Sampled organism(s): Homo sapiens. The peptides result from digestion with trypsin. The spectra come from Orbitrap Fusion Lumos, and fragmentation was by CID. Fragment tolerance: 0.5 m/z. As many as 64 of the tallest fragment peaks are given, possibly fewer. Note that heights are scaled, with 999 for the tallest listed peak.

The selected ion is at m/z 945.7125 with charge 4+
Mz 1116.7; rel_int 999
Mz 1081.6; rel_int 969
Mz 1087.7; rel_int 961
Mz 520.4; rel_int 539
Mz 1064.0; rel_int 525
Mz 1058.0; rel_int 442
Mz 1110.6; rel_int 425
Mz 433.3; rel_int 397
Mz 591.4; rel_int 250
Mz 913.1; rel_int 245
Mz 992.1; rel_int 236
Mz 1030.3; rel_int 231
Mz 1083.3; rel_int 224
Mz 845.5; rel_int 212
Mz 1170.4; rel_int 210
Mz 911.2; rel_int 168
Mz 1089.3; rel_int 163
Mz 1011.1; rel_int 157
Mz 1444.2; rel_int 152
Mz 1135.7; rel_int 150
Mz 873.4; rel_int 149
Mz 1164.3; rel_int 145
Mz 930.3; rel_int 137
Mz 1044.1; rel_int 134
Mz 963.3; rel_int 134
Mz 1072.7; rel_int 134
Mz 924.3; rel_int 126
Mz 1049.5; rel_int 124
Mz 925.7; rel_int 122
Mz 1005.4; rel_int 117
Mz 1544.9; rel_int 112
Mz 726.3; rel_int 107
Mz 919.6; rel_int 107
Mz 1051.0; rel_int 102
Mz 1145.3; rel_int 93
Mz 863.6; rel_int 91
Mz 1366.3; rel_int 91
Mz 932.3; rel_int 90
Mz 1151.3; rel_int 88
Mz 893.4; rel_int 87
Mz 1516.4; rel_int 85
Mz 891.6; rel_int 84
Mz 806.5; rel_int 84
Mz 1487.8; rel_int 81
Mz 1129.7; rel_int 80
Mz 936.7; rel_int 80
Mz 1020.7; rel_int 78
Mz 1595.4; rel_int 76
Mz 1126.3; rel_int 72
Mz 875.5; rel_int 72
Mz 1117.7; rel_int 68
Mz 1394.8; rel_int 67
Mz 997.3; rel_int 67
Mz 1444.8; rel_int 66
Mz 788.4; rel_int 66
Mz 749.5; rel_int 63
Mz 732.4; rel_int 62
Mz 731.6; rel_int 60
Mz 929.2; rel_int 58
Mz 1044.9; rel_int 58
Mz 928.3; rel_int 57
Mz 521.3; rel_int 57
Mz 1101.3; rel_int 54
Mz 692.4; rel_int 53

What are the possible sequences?
[+42.0106]-ASAGGEDC[+57.0215]ESPAPEADRPHQRPFLIGVSGGTASGK[+229.1629]
Confidence: confident, 99%
Other candidates: none in contention

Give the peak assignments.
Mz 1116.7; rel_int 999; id b33+++
Mz 1081.6; rel_int 969; id ?
Mz 1087.7; rel_int 961; id b32+++
Mz 520.4; rel_int 539; id y3
Mz 1064.0; rel_int 525; id b31+++
Mz 1058.0; rel_int 442; id ?
Mz 1110.6; rel_int 425; id ?
Mz 433.3; rel_int 397; id y2
Mz 591.4; rel_int 250; id y4
Mz 913.1; rel_int 245; id ?
Mz 992.1; rel_int 236; id ?
Mz 1030.3; rel_int 231; id b30+++
Mz 1083.3; rel_int 224; id ?
Mz 845.5; rel_int 212; id ?
Mz 1170.4; rel_int 210; id y32+++ or b22-H2O++
Mz 911.2; rel_int 168; id b25+++ or b18-H2O++
Mz 1089.3; rel_int 163; id ?
Mz 1011.1; rel_int 157; id ?
Mz 1444.2; rel_int 152; id b27++
Mz 1135.7; rel_int 150; id b34+++
Mz 873.4; rel_int 149; id ?
Mz 1164.3; rel_int 145; id ?
Mz 930.3; rel_int 137; id b26+++
Mz 1044.1; rel_int 134; id b20-H2O++
Mz 963.3; rel_int 134; id b27+++
Mz 1072.7; rel_int 134; id ?
Mz 924.3; rel_int 126; id ?
Mz 1049.5; rel_int 124; id y10
Mz 925.7; rel_int 122; id y25+++
Mz 1005.4; rel_int 117; id ?
Mz 1544.9; rel_int 112; id b30++
Mz 726.3; rel_int 107; id ?
Mz 919.6; rel_int 107; id ?
Mz 1051.0; rel_int 102; id y28+++
Mz 1145.3; rel_int 93; id ?
Mz 863.6; rel_int 91; id ?
Mz 1366.3; rel_int 91; id b25++
Mz 932.3; rel_int 90; id ?
Mz 1151.3; rel_int 88; id y31+++
Mz 893.4; rel_int 87; id y8
Mz 1516.4; rel_int 85; id b29++
Mz 891.6; rel_int 84; id ?
Mz 806.5; rel_int 84; id y7
Mz 1487.8; rel_int 81; id b28++
Mz 1129.7; rel_int 80; id ?
Mz 936.7; rel_int 80; id ?
Mz 1020.7; rel_int 78; id ?
Mz 1595.4; rel_int 76; id b31++
Mz 1126.3; rel_int 72; id ?
Mz 875.5; rel_int 72; id y8-H2O
Mz 1117.7; rel_int 68; id ?
Mz 1394.8; rel_int 67; id b26++
Mz 997.3; rel_int 67; id ?
Mz 1444.8; rel_int 66; id ?
Mz 788.4; rel_int 66; id ?
Mz 749.5; rel_int 63; id y6
Mz 732.4; rel_int 62; id ?
Mz 731.6; rel_int 60; id y6-H2O
Mz 929.2; rel_int 58; id ?
Mz 1044.9; rel_int 58; id ?
Mz 928.3; rel_int 57; id ?
Mz 521.3; rel_int 57; id y3 isotope
Mz 1101.3; rel_int 54; id ?
Mz 692.4; rel_int 53; id y5

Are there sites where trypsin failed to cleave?
None present.

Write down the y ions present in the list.
y2, y3, y4, y5, y6, y7, y8, y10, y25, y28 and y31.

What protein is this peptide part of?
Uridine-cytidine kinase 1 (UCK1, Q9HA47), residues 2 to 36.